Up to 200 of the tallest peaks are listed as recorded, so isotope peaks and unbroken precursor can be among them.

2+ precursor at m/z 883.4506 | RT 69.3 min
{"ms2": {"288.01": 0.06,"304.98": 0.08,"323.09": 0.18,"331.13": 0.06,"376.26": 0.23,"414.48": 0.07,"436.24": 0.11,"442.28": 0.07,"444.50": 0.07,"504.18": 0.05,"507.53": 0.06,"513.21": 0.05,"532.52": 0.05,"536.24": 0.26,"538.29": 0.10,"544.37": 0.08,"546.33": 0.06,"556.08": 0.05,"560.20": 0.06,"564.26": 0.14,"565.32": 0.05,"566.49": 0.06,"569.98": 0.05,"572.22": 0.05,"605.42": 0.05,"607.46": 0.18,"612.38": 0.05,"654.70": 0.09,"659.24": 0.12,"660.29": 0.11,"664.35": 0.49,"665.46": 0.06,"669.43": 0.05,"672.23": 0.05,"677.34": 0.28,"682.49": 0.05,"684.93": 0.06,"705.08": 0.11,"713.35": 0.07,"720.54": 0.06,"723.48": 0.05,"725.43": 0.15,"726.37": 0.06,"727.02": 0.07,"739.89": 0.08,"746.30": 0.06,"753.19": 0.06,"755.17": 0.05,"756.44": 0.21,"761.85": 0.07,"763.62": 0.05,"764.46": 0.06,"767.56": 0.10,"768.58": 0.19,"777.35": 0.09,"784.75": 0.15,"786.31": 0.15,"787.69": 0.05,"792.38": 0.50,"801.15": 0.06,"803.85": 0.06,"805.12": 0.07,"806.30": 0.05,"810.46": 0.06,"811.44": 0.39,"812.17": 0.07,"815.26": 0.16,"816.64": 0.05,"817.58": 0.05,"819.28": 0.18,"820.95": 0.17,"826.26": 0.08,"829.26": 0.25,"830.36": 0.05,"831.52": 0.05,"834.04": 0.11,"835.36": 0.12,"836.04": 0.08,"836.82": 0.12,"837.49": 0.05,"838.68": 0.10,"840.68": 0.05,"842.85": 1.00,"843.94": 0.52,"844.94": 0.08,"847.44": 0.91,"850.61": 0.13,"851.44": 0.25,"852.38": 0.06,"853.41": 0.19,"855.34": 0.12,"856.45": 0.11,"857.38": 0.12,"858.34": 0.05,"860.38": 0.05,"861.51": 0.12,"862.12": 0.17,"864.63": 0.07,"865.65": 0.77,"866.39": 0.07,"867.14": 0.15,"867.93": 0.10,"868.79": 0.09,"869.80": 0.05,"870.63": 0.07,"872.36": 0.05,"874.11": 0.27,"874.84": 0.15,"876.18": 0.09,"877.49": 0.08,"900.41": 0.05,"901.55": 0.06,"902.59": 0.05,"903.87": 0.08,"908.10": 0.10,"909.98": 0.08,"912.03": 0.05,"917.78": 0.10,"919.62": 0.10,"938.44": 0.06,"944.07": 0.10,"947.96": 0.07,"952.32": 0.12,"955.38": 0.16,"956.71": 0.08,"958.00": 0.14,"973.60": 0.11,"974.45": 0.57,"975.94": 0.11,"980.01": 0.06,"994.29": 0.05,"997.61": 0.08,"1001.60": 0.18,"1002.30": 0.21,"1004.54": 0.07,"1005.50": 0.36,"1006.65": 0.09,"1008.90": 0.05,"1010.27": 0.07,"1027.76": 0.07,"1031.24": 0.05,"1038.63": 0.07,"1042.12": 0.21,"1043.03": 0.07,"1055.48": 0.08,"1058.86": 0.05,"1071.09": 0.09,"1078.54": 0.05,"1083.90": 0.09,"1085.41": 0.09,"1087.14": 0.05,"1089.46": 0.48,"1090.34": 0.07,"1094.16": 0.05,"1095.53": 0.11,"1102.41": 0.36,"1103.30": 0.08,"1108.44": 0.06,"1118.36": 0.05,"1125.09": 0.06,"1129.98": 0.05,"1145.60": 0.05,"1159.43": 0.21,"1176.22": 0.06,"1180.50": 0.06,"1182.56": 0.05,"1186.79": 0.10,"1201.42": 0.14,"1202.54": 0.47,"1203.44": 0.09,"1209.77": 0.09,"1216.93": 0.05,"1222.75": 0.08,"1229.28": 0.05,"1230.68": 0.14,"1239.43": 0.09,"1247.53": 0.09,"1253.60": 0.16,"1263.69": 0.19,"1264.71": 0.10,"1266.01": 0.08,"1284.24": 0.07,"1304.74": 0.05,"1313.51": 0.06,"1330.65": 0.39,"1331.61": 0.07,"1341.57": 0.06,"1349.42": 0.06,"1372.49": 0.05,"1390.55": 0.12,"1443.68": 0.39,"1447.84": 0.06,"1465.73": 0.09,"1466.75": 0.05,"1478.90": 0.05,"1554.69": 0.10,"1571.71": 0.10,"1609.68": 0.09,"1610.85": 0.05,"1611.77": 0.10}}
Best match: GHQLQLDYFGAC[Carbamidomethyl]K[TMT6plex]
Estimated confidence: near certain, 99%
Mods: carbamidomethylation on C12 and a TMT 6/10/11-plex tag on K13
Theoretical neutral mass: 1764.8820 Da
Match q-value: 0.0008
Precursor neutral mass: 1764.887 Da
Order not shown by the fragments: G1-H2
Peak annotations:
* 323.09 = b3
* 376.26 = y1
* 436.24 = b4
* 536.24 = y2
* 546.33 = b5-H2O
* 564.26 = b5
* 565.32 = b5 isotope
* 659.24 = b6-H2O
* 664.35 = y4
* 665.46 = y4 isotope
* 677.34 = b6
* 792.38 = b7
* 811.44 = y5
* 938.44 = b8-NH3
* 955.38 = b8
* 974.45 = y6
* 1089.46 = y7
* 1090.34 = y7 isotope
* 1102.41 = b9
* 1103.30 = b9 isotope
* 1159.43 = b10
* 1202.54 = y8
* 1203.44 = y8 isotope
* 1230.68 = b11
* 1330.65 = y9
* 1331.61 = y9 isotope
* 1372.49 = b12-H2O
* 1390.55 = b12
* 1443.68 = y10
* 1554.69 = y11-NH3
* 1571.71 = y11

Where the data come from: The origin of the sample is Homo sapiens. Digestion: trypsin. These are CID spectra acquired on Orbitrap Fusion. The fragment scans are low resolution (about ±0.5 m/z).